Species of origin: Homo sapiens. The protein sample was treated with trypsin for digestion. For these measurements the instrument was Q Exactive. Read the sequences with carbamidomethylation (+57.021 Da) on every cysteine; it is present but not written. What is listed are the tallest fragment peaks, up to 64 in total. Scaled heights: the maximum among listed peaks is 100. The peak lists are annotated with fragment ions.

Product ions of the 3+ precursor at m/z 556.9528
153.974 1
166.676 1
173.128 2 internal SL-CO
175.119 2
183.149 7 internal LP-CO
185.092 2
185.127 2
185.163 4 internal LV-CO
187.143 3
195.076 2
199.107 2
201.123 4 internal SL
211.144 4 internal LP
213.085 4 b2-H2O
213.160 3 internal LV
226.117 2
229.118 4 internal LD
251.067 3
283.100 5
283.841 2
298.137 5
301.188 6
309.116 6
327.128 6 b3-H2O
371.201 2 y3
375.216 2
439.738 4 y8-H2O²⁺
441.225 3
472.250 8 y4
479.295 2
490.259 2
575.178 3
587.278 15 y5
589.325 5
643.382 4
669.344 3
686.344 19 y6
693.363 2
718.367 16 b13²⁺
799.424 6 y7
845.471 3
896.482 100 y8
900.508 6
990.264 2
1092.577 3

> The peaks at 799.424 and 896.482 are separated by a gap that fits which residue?
Between the peaks lies a gap of 97.058, matching proline (P), for which the residue mass is 97.053.

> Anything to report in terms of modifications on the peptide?
The answer is no.

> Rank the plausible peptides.
ETNLDSLPLVDTHSK, probability 99%

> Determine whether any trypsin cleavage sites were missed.
Zero missed sites.

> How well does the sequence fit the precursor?
Theory gives m/z 556.9528; the error is then 0.0 ppm.

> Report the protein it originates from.
Vimentin (VIM, P08670), residues 425 to 439.

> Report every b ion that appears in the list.
b13.